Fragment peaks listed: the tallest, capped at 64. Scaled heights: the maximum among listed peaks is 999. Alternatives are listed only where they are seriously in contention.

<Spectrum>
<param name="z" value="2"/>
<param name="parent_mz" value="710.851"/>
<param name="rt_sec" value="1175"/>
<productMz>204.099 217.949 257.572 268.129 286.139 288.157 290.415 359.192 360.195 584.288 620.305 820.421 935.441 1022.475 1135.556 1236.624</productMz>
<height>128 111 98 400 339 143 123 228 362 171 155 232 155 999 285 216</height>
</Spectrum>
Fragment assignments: y5 620.31, y6 +K[Lactyl] 820.42, y7 +D 935.44, y8 +S 1022.48, y9 +I 1135.56, y10 +T 1236.62, b3 +SPT 286.14, b3-H2O 268.13
Top hit: SPTISDK[Lactyl]TSQER (prob. 0.90)
Monoisotopic mass: 1419.6842 Da; Share of listed intensity explained: 67%; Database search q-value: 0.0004; From protein: Zinc finger protein 609 (ZNF609, O15014); Species: Homo sapiens; Neutral mass: 1419.687 Da; Residues the ladder does not order: S1-P2, T8-R12

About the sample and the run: Organism(s): Homo sapiens. Sample details: strain: HepG2; material: cells; health: hepatoblastoma; genotype: SIRT1 knockout; extract: lysine lactylation peptide enrichment (pan anti-Kla). Peptides were produced with trypsin as the protease. Mass spectrometer Q Exactive HF, fragmentation HCD.